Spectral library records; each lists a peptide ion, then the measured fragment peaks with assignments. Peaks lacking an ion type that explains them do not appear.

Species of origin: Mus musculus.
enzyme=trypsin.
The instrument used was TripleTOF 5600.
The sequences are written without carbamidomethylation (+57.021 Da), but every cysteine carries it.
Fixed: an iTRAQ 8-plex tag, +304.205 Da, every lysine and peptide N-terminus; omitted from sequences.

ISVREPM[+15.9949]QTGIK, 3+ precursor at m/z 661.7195
{390.301, 34} = a1+ / {418.293, 98} = b1+ / {445.277, 21} = b5++ / {451.316, 83} = y1+ / {487.320, 24} = b2-H2O+ /
{505.329, 23} = b2+ / {576.401, 13} = a3+ / {586.384, 13} = b3-H2O+ / {604.395, 20} = b3+ / {621.420, 52} = y3+ /
{640.390, 100} = precursor-CH4SO+++ / {722.471, 37} = y4+ / {743.474, 29} = b4-NH3+ / {833.493, 14} = y5-NH3+ / {861.541, 20} = a5+ /
{872.512, 39} = b5-NH3+ / {889.532, 17} = b5+ / {1355.759, 35} = b10-CH4SO+ / {1468.833, 15} = b11-CH4SO+ / {1565.850, 17} = y11+
P(correct): 99%

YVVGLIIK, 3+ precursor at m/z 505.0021
{136.078, 10} = imm Y / {305.216, 6} = whole tag / {434.290, 4} = y1-NH3+ / {440.280, 23} = a1+ / {451.325, 41} = y1+ /
{539.344, 14} = a2+ / {564.409, 20} = y2+ / {567.344, 64} = b2+ / {638.414, 4} = a3+ / {666.420, 12} = b3+ /
{677.480, 12} = y3+ / {723.433, 100} = b4+ / {836.511, 25} = b5+ / {949.607, 5} = b6+
P(correct): 99%